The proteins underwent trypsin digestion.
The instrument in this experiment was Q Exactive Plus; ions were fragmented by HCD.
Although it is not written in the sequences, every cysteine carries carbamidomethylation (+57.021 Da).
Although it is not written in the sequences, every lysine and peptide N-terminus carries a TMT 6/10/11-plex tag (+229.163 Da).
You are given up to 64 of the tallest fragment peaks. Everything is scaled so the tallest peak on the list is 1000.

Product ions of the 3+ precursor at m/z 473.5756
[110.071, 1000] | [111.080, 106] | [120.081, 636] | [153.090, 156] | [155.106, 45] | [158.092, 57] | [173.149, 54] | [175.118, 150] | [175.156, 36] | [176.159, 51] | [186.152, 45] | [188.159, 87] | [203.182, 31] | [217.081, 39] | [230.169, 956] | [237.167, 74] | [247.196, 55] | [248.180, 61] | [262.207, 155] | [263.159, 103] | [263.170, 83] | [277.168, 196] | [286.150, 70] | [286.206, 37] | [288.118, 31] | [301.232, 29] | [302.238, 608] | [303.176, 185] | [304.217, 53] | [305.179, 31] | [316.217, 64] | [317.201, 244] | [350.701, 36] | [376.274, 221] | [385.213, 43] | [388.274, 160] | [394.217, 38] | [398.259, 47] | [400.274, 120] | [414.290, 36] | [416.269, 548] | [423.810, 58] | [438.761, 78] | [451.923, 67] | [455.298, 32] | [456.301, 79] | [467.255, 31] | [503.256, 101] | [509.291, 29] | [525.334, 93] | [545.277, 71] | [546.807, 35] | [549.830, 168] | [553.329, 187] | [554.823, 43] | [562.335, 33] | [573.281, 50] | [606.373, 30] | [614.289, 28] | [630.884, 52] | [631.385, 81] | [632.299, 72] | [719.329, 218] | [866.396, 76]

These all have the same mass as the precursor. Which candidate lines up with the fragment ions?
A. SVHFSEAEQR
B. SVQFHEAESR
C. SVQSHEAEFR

The answer is A, SVHFSEAEQR.

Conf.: 99%
Fragment ions: 110.071 [H immonium], 120.081 [F immonium], 158.092 [y(1)-17], 175.118 [y(1)], 217.081 [internal SE], 230.169 [whole tag], 277.168 [b(3)^2], 286.150 [y(2)-17], 288.118 [internal SEA], 303.176 [y(2)], 317.201 [b(1)], 350.701 [b(4)^2], 385.213 [b(5)-18^2], 388.274 [a(2)], 394.217 [b(5)^2], 398.259 [b(2)-18], 416.269 [b(2)], 503.256 [y(4)], 525.334 [a(3)], 553.329 [b(3)], 614.289 [y(5)-18], 632.299 [y(5)], 719.329 [y(6)], 866.396 [y(7)]